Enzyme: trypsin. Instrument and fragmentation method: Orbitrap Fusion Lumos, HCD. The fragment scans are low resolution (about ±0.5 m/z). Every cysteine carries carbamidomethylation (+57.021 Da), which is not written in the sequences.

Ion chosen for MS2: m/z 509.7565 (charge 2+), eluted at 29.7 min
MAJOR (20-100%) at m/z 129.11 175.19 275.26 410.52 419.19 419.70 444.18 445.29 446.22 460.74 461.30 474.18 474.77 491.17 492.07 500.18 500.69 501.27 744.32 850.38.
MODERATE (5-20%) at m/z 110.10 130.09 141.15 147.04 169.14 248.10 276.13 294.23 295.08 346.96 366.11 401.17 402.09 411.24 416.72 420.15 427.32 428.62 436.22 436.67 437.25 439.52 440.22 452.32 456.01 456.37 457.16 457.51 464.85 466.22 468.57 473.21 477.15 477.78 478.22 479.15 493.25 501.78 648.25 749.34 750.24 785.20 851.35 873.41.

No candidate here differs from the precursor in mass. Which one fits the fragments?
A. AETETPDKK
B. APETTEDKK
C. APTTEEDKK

Option: C; peptide: APTTEEDKK. Matching the b and y ions to the spectrum gives 6 for A, 8 for B and 10 for C.

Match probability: 0.99
Ion assignments:
y8(2+): 474.18
precursor-H2O(2+): 500.69
b5: 500.18
y2: 275.26
y1-H2O: 129.11
y7: 850.38
b7: 744.32
y6: 749.34
b2: 169.14
a2: 141.15
y1: 147.04
y6 M+1: 750.24
y7 M+1: 851.35
y5: 648.25